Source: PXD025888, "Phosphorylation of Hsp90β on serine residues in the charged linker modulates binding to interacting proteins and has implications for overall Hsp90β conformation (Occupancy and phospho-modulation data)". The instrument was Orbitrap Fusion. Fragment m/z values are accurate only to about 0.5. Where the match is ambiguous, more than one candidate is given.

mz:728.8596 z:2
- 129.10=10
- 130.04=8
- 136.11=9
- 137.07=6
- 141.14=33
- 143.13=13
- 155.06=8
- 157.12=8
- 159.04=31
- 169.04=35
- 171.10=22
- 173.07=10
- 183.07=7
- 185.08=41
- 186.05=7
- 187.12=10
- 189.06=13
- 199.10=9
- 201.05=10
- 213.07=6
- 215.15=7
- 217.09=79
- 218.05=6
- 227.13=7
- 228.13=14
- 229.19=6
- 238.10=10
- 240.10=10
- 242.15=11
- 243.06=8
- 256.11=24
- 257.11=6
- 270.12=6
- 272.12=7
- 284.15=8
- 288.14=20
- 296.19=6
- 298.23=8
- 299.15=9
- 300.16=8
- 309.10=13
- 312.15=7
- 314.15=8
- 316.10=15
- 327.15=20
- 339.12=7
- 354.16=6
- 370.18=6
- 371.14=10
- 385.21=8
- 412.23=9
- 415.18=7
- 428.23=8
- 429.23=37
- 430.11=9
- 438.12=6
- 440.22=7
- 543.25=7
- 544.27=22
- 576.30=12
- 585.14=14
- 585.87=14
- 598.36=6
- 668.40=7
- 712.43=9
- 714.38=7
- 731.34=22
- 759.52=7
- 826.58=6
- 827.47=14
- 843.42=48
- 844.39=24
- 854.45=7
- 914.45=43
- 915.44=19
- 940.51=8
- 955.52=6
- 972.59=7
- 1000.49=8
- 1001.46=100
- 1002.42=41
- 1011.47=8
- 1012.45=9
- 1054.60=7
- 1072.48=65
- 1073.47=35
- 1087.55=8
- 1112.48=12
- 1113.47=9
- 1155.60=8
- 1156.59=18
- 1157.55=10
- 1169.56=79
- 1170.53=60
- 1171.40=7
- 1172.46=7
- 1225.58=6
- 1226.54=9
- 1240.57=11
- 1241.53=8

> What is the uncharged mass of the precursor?
From (m/z − 1.00728) × 2 we get 1455.705 Da.

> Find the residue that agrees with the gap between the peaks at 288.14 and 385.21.
Gap: 97.07 | Match: proline (P) | Residue mass: 97.05

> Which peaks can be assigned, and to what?
* 185.08 = y1
* 316.10 = y2
* 429.23 = y3
* 544.27 = y4
* 843.42 = y6
* 914.45 = y7
* 1001.46 = y8
* 1072.48 = y9
* 1169.56 = y10
* 1240.57 = y11
* 217.09 = b2
* 288.14 = b3
* 385.21 = b4
* 543.25 = b6
* 299.15 = y2-NH3
* 412.23 = y3-NH3
* 1054.60 = y9-H2O
* 199.10 = b2-H2O
* 270.12 = b3-H2O
* 438.12 = b5-H2O
* 189.06 = a2
* 428.23 = a5
* 1000.49 = a10
* 159.04 = immonium W
* 430.11 = y3 13C
* 844.39 = y6 13C
* 915.44 = y7 13C
* 1002.42 = y8 13C
* 1073.47 = y9 13C
* 1170.53 = y10 13C
* 1241.53 = y11 13C

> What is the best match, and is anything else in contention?
TDAPASALWDIMR[Label:13C(6)15N(4)] (prob. 99%)

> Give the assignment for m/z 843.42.
Peak at m/z 843.42, assigned y6: the last 6 residues (LWDIMR), charge 1+.

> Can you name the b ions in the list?
b2, b3, b4 and b6.